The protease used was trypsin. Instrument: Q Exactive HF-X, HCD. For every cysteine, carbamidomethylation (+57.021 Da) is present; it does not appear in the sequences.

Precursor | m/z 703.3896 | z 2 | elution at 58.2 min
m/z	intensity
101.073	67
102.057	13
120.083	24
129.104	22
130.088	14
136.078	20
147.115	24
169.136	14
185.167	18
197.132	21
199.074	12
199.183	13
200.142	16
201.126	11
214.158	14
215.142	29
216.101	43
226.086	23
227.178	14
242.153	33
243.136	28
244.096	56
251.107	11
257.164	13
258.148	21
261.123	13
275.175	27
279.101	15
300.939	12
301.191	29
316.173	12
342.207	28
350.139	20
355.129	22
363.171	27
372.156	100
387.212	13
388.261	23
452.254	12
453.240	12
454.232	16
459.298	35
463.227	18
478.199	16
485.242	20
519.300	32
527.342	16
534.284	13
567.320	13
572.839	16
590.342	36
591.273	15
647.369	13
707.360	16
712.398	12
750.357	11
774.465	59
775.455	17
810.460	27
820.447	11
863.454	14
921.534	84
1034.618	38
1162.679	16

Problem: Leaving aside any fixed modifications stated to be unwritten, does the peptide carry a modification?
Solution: No modification to report.

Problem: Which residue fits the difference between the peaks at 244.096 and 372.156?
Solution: It works out to 128.060, which fits glutamine (Q) (residue mass 128.059).

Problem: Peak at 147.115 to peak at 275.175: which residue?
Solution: Gap 128.060: glutamine (Q), residue mass 128.059.

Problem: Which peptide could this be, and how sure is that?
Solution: NEQLFALMALQK, 99%

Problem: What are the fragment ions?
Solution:
imm(Q)	101.073
imm(E)	102.057
imm(F)	120.083
y1-H2O	129.104
y1-NH3	130.088
y1	147.115
int. QL-CO	214.158
a2	216.101
b2-H2O	226.086
int. QL	242.153
b2	244.096
y2-H2O	257.164
y2-NH3	258.148
y2	275.175
int. ALM	316.173
b3-NH3	355.129
b3	372.156
int. ALMA	387.212
y3	388.261
y4	459.298
b4	485.242
y5	590.342
y7	774.465
y8	921.534
y9	1034.618
y10	1162.679